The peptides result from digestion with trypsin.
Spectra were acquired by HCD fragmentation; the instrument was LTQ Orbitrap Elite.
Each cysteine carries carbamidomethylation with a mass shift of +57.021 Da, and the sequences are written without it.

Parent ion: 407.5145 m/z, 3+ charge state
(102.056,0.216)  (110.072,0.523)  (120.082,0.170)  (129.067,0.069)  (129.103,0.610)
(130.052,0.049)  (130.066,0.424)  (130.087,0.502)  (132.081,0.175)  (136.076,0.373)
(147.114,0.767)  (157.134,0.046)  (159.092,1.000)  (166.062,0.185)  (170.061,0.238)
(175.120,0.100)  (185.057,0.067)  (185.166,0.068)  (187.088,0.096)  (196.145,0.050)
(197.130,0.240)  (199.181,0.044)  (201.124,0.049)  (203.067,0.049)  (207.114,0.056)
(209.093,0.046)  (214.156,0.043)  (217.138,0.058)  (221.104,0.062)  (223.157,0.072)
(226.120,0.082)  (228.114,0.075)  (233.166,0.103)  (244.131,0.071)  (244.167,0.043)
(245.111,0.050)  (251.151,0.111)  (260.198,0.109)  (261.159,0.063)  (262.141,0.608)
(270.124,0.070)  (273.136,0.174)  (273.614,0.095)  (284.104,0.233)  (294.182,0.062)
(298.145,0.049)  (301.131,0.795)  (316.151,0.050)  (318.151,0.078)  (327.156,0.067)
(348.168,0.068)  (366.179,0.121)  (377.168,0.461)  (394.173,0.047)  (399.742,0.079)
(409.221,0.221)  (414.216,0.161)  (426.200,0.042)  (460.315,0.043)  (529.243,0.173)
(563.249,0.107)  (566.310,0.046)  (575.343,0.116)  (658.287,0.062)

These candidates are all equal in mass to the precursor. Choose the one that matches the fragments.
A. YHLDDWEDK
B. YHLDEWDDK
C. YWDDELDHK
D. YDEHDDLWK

Choice B (YHLDEWDDK).

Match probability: 0.99
Assignments:
- 147.114: y1
- 262.141: y2
- 377.168: y3
- 563.249: y4
- 301.131: b2
- 414.216: b3
- 529.243: b4
- 658.287: b5
- 129.103: y1-H2O
- 130.087: y1-NH3
- 244.131: y2-H2O
- 245.111: y2-NH3
- 273.614: y4-NH3^2+
- 273.136: a2
- 223.157: internal HL-CO
- 251.151: internal HL
- 366.179: internal HLD
- 102.056: imm E
- 110.072: imm H
- 136.076: imm Y
- 159.092: imm W